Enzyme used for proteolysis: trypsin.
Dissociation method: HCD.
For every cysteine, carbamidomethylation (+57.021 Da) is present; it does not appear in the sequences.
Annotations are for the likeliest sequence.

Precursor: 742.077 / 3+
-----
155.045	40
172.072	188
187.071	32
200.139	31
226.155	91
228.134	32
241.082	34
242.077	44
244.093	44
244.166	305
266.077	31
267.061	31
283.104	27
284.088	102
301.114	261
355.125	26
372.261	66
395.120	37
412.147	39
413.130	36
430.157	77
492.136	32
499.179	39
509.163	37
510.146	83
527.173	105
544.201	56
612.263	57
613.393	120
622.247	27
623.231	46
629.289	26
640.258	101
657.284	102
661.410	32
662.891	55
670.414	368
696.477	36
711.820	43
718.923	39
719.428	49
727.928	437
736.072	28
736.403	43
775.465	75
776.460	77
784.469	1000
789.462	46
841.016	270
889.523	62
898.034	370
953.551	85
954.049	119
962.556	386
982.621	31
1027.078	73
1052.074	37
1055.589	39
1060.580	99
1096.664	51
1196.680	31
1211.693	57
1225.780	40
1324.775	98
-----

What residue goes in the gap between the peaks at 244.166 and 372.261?
The spacing of 128.095 matches lysine (K), whose residue mass is 128.095.

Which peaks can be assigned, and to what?
155.045 b(2)-NH3, 172.072 b(2), 187.071 int(GE), 200.139 int(NI-CO), 226.155 y(2)-H2O, 228.134 int(NI), 244.093 int(EN), 244.166 y(2), 283.104 b(3)-H2O, 284.088 b(3)-NH3, 301.114 b(3), 372.261 y(3), 412.147 b(4)-H2O, 413.130 b(4)-NH3, 430.157 b(4), 527.173 b(5)-NH3, 544.201 b(5), 613.393 y(10) 2+, 629.289 a(6), 640.258 b(6)-NH3, 657.284 b(6), 670.414 y(11) 2+, 696.477 y(6), 718.923 y(12)-H2O 2+, 719.428 y(12)-H2O 2+ M+1, 727.928 y(12) 2+, 736.072 prec-H2O 3+, 736.403 prec-NH3 3+, 775.465 y(13)-H2O 2+, 784.469 y(13) 2+, 841.016 y(14) 2+, 889.523 y(15)-NH3 2+, 898.034 y(15) 2+, 953.551 y(16)-H2O 2+, 954.049 y(16)-NH3 2+, 962.556 y(16) 2+, 1027.078 y(17) 2+, 1055.589 y(18) 2+, 1225.780 y(10)

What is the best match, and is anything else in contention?
1) NGEENIIDNPYLRPVKKPK (firm)

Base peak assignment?
The peak at m/z 784.469 is y(13) 2+: the last 13 residues (IDNPYLRPVKKPK), charge 2+.

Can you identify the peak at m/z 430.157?
The peak at m/z 430.157 is b(4): the first 4 residues (NGEE), charge 1+.

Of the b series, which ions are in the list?
b2, b3, b4, b5 and b6.

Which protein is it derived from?
Transcription initiation factor TFIID subunit 8 (TAF8, Q7Z7C8), residues 284 to 302.